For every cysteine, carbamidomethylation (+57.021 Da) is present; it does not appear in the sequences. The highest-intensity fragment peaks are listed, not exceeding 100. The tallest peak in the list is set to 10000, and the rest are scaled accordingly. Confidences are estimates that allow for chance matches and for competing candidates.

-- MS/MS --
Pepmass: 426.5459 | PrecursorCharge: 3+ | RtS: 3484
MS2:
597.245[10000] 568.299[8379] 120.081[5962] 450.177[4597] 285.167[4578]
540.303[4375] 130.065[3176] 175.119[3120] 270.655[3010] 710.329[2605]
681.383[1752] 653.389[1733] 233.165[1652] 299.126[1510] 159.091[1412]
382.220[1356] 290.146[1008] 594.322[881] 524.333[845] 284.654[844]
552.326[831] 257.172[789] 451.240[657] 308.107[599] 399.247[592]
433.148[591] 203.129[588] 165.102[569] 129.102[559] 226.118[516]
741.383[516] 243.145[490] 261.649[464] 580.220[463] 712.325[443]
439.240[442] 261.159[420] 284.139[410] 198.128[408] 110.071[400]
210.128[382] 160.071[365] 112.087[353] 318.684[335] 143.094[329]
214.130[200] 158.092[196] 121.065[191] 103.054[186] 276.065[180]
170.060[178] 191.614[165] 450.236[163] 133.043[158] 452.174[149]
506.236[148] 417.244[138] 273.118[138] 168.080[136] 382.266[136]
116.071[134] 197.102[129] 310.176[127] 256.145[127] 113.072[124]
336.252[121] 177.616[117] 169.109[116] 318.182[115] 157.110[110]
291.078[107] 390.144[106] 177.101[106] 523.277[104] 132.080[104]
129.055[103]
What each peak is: 112.087 [Imm-R-NH3]; 120.081 [Imm-F]; 133.043 [Imm-C(cam)]; 157.110 [y1-H2O]; 158.092 [y1-NH3]; 159.091 [Imm-W]; 175.119 [y1]; 191.614 [b4²⁺]; 197.102 [b2-NH3]; 214.130 [b2]; 226.118 [int GAP]; 233.165 [int LF-CO]; 256.145 [int PW-CO]; 257.172 [a3]; 261.159 [int LF]; 273.118 [y2-NH3]; 276.065 [int CD]; 284.139 [int PW]; 284.654 [b5²⁺]; 285.167 [b3]; 290.146 [y2]; 299.126 [y4²⁺]; 308.107 [int FC]; 382.220 [b4]; 433.148 [y3-NH3]; 450.177 [y3]; 540.303 [a5]; 568.299 [b5]; 580.220 [y4-NH3]; 597.245 [y4]; 653.389 [a6]; 681.383 [b6]; 710.329 [y5]
Assignment: RGAPWLFCDR
Match probability: 0.99
Lower-ranked matches: none close
Mods: only the fixed ones
Elemental formula: C57H84N18O14S
Protein match: Structure-specific endonuclease subunit SLX4 (SLX4, Q8IY92)
Neutral mass: 1276.616 Da
Order taken from the database: R1-G2

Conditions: Derived from Homo sapiens. Enzyme used for proteolysis: trypsin. Ion dissociation was performed by HCD.